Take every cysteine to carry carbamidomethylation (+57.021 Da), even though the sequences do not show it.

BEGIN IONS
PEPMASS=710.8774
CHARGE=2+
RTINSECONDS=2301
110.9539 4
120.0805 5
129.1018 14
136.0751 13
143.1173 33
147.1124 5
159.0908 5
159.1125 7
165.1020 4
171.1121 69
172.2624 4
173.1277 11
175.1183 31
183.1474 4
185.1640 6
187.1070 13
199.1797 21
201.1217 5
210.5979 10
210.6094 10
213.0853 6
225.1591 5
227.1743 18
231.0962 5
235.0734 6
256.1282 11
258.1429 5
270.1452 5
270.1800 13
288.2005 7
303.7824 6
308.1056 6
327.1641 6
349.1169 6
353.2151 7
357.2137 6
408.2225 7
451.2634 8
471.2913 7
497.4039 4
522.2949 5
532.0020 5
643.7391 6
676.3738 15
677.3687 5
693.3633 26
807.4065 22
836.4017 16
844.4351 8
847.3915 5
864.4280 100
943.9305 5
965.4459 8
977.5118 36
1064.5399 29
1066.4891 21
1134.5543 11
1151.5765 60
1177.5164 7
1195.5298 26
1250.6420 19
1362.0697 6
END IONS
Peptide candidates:
1. AVVSSLGNGNYAIR (secure)
Modified residues: none
Elemental formula: C61H101N19O20
Precursor error: -4.8 ppm
Explained intensity: 60%
Backbone bonds with an ion: 9 of 13
Neutral mass: 1419.740 Da
Order taken from the database: A1-V2, G9-A12
Assignments:
136.08 imm Y
143.12 a2+
159.11 int VS-CO
171.11 b2+
173.13 int SL-CO
175.12 y1+
187.11 int VS
201.12 int SL
258.14 int SLG
270.18 b3+
288.20 y2+
357.21 b4+
693.36 y6+
807.41 y7+
864.43 y8+
977.51 y9+
1064.54 y10+
1134.55 y11-NH3+
1151.58 y11+
1250.64 y12+

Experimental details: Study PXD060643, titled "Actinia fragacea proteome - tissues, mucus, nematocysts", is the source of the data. Species sampled: Actinia fragacea. Cleaved with trypsin. For these measurements the instrument was Q Exactive HF and fragmentation was done by HCD.